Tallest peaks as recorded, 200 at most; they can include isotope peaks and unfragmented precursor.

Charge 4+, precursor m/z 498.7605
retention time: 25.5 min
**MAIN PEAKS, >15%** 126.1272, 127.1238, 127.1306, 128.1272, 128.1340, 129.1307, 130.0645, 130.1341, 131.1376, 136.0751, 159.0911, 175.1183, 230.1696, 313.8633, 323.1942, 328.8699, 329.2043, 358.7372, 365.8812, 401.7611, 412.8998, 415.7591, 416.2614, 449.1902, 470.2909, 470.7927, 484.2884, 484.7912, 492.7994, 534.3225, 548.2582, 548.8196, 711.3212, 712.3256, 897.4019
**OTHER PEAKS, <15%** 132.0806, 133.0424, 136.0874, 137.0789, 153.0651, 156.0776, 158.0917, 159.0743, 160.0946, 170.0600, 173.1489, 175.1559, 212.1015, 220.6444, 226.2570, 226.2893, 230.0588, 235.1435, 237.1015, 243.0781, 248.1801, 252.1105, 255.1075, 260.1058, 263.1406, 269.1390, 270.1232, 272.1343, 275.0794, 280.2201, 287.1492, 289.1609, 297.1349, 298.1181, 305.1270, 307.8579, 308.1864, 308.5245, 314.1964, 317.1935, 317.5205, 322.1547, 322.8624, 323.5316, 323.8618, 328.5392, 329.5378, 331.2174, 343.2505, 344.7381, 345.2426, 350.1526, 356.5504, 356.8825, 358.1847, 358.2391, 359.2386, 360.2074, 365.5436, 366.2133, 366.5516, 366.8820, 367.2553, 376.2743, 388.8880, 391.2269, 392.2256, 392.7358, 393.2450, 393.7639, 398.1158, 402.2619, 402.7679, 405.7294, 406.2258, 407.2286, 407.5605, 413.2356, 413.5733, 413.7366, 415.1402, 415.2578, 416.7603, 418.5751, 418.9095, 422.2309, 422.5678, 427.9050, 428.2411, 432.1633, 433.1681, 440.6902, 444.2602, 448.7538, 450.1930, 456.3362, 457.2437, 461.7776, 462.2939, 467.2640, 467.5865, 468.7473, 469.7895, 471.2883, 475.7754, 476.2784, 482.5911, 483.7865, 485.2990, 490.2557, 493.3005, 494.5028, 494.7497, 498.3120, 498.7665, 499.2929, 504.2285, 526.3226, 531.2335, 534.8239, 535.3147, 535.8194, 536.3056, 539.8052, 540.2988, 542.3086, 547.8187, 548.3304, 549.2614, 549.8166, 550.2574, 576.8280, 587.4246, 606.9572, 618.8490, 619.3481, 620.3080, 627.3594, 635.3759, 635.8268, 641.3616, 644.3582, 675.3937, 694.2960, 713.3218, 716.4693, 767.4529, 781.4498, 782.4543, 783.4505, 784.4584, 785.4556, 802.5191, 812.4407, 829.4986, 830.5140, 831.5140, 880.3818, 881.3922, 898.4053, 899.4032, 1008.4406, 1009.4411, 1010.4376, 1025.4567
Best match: [+229.1629]-K[+229.1629]ENHQWYVC[+57.0215]NR
Match confidence: near certain, 99%
Monoisotopic mass: 1991.0201 Da
Share of listed intensity explained: 55%
Protein match: Protein-L-histidine N-pros-methyltransferase (METTL9, Q9H1A3)
Taxon: Homo sapiens
Measured neutral mass: 1991.013 Da
Order taken from the database: none
Matched peaks: 175.1183 is y1 | 289.1609 is y2 | 449.1902 is y3 | 548.2582 is y4 | 711.3212 is y5 | 897.4019 is y6 | 1025.4567 is y7 | 587.4246 is b1 | 716.4693 is b2 | 358.7372 is b2++ | 830.5140 is b3 | 415.7591 is b3++ | 484.2884 is b4++ | 323.1942 is b4+++ | 365.8812 is b5+++ | 641.3616 is b6++ | 427.9050 is b6+++ | 158.0917 is y1-NH3 | 272.1343 is y2-NH3 | 432.1633 is y3-NH3 | 531.2335 is y4-NH3 | 694.2960 is y5-NH3 | 880.3818 is y6-NH3 | 440.6902 is y6-NH3++ | 1008.4406 is y7-NH3 | 475.7754 is b4-NH3++ | 539.8052 is b5-NH3++ | 802.5191 is a3 | 494.5028 is p-NH3++++ | 235.1435 is internal YV-CO | 252.1105 is internal NH | 260.1058 is internal VC[+57.0215] | 263.1406 is internal YV | 275.0794 is internal C[+57.0215]N | 133.0424 is immonium C(cam) | 136.0751 is immonium Y | 159.0911 is immonium W | 230.1696 is intact tag | 126.1272 is reporter | 127.1238 is reporter | 127.1306 is reporter | 128.1272 is reporter | 128.1340 is reporter | 129.1307 is reporter | 130.1341 is reporter | 131.1376 is reporter | 137.0789 is immonium Y M+1 | 160.0946 is immonium W M+1 | 323.5316 is b4+++ M+1 | 359.2386 is b2++ M+1 | 366.2133 is b5+++ M+1 | 366.5516 is b5+++ M+2 | 416.2614 is b3++ M+1 | 416.7603 is b3++ M+2 | 428.2411 is b6+++ M+1 | 433.1681 is y3-NH3 M+1 | 450.1930 is y3 M+1 | 476.2784 is b4-NH3++ M+1 | 484.7912 is b4++ M+1 | 494.7497 is p-NH3++++ M+1 | 549.2614 is y4 M+1 | 712.3256 is y5 M+1 | 831.5140 is b3 M+1 | 881.3922 is y6-NH3 M+1 | 898.4053 is y6 M+1 | 899.4032 is y6 M+2 | 1009.4411 is y7-NH3 M+1 | 1010.4376 is y7-NH3 M+2

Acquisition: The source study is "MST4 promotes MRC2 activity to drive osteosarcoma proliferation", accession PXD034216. Taxonomy: Homo sapiens. Sample conditions: strain: SaOS-2; material: osteosarcoma cells; tmt mix: MST4 overexpression and empty vector control, three replicates each. The digesting enzyme was trypsin. Instrument and fragmentation method: Orbitrap Fusion, HCD.